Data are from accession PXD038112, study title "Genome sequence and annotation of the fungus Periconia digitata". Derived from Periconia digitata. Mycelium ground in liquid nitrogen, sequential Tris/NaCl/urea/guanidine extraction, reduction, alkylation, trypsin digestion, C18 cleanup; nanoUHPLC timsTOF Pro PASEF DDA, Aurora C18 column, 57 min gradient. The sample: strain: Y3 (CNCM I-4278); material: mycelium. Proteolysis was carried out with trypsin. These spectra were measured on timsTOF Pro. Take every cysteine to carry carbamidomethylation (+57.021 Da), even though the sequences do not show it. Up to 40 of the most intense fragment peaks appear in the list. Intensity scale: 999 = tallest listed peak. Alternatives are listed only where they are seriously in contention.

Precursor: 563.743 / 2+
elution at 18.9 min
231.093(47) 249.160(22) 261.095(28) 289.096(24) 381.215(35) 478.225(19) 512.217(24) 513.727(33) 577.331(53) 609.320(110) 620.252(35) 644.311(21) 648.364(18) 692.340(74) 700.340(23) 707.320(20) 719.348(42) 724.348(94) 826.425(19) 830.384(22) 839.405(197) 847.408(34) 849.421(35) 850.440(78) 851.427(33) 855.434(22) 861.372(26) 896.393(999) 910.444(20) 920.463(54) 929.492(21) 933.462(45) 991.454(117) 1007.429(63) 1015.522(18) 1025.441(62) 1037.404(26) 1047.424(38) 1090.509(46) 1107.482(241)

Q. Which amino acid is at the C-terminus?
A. Lysine [K].

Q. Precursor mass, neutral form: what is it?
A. Subtract 1.00728 from the m/z and multiply the result by 2: 1125.471 Da.

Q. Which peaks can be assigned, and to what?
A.
- 381.215: y3
- 609.320: y5
- 724.348: y6
- 896.393: y8
- 1025.441: y9
- 231.093: b2
- 478.225: y4-H2O
- 707.320: y6-NH3
- 1007.429: y9-H2O

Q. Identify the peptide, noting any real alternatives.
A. TEGDDLDSFK - 0.99

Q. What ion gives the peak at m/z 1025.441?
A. The ion y9 gives the peak at m/z 1025.441; it corresponds to the last 9 residues (EGDDLDSFK), charge 1+.